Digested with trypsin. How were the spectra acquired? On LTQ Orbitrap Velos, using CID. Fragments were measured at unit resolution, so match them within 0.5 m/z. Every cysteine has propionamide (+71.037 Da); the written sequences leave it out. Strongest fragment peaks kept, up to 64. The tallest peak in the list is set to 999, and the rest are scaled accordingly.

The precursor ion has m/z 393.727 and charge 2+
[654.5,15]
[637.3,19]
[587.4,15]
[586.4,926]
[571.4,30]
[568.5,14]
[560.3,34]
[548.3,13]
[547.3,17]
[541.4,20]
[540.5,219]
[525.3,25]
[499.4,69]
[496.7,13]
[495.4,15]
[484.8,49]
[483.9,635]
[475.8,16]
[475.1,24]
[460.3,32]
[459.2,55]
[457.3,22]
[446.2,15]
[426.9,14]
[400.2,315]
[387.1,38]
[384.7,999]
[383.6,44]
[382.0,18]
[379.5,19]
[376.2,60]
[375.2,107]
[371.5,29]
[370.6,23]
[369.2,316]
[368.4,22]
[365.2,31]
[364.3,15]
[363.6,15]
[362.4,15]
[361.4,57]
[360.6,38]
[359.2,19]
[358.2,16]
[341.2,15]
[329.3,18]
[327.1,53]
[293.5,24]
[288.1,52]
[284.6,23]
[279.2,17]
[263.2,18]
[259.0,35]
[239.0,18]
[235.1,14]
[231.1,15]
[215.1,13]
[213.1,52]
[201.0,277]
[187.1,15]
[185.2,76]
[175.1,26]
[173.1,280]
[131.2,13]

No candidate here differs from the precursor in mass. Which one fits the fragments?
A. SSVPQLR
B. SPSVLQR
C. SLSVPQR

C fits best.

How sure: 0.95
Peak annotations:
y1 175.1
y3 400.2
y4 499.4
y5 586.4
b2 201.0
b3 288.1
b4 387.1
b4-18 369.2
a2 173.1
p-18^2 384.7
y5 isotope 587.4